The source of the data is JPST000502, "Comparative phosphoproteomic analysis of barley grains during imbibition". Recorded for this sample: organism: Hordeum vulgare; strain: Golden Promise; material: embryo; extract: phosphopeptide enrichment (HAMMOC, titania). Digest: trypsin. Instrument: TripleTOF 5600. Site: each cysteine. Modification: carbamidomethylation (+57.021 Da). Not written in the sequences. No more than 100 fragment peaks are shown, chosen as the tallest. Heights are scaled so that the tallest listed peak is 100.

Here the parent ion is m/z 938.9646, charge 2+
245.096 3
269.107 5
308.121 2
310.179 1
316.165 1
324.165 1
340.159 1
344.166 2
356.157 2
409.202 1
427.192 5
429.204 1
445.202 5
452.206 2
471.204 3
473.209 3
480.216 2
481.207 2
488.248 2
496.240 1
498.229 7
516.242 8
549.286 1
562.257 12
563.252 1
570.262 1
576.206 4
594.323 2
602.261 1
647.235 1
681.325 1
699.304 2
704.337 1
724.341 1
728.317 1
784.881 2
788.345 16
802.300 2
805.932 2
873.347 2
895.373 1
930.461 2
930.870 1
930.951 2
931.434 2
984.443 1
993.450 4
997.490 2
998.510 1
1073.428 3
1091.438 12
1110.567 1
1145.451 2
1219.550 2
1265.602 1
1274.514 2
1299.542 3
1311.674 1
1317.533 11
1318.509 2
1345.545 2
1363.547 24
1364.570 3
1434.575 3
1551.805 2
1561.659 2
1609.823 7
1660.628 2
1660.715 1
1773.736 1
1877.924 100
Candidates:
* HMGPGSSIINTTSVNAYK, very likely
Elemental formula: C80H129N23O27S | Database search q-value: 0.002
Fragment ions:
269.107 b2
308.121 b3-H2O
310.179 y2
594.323 y5
930.461 parent-NH3++
997.490 y9
1110.567 y10
1265.602 b13-H2O
1551.805 y15